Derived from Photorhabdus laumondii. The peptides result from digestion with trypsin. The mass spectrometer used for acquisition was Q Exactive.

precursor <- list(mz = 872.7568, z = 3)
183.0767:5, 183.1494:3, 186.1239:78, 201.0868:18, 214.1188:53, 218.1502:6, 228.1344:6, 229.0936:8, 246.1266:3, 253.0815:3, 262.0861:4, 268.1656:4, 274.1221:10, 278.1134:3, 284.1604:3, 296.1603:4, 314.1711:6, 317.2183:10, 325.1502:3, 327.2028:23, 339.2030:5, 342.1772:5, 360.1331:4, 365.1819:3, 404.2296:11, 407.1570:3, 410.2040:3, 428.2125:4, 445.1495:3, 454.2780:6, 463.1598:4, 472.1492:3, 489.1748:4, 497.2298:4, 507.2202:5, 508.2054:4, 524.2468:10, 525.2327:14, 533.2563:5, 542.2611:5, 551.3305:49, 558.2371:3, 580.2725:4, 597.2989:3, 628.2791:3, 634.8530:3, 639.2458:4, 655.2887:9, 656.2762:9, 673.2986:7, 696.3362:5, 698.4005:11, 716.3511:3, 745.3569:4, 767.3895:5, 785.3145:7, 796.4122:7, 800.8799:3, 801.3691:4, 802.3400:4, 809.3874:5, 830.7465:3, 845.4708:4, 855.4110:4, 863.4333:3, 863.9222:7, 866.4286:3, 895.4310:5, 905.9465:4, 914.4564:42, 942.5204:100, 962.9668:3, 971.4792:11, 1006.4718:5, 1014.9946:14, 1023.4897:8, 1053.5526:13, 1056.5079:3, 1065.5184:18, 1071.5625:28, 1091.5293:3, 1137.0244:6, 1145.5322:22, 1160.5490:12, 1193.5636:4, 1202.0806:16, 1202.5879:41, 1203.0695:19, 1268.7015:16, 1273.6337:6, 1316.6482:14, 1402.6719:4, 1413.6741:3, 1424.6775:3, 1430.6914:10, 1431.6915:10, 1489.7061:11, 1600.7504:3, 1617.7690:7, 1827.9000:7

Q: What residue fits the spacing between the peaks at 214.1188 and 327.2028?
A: The spacing of 113.0840 matches leucine or isoleucine (L/I), whose residue mass is 113.0841.

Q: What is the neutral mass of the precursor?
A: It comes to 2615.249 Da, via (m/z − 1.00728) × 3.

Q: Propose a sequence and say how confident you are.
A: {"NVLC(+57.02)TSNPIQSELHQQAYEWAK": "high, 99%"}

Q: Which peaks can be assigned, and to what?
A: 186.1239 a2, 214.1188 b2, 218.1502 y2, 246.1266 internal-LC(+57.02)-CO, 262.0861 internal-C(+57.02)T, 274.1221 internal-LC(+57.02), 327.2028 b3, 339.2030 internal-PIQ, 404.2296 y3, 463.1598 internal-C(+57.02)TSN, 696.3362 y5, 745.3569 y12²⁺, 800.8799 y13-NH3²⁺, 801.3691 y13-NH3²⁺ M+1, 809.3874 y13²⁺, 895.4310 y7, 905.9465 y15-NH3²⁺, 914.4564 y15²⁺, 962.9668 y16-NH3²⁺, 971.4792 y16²⁺, 1006.4718 y8-NH3, 1014.9946 y17²⁺, 1023.4897 y8, 1056.5079 y18-H2O²⁺, 1065.5184 y18²⁺, 1137.0244 y19-NH3²⁺, 1145.5322 y19²⁺, 1160.5490 y9, 1193.5636 y20-NH3²⁺, 1202.0806 y20²⁺, 1202.5879 y20²⁺ M+1, 1203.0695 y20²⁺ M+2, 1273.6337 y10, 1402.6719 y11, 1489.7061 y12, 1600.7504 y13-NH3, 1617.7690 y13, 1827.9000 y15

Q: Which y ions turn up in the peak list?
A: y2, y3, y5, y7, y8, y9, y10, y11, y12, y13, y15, y16, y17, y18, y19 and y20.

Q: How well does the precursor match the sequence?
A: Calc. m/z 872.7552, error +1.8 ppm.

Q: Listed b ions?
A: b2 and b3.

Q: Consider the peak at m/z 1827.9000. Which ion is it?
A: That peak, m/z 1827.9000, is y15: the last 15 residues (PIQSELHQQAYEWAK), charge 1+.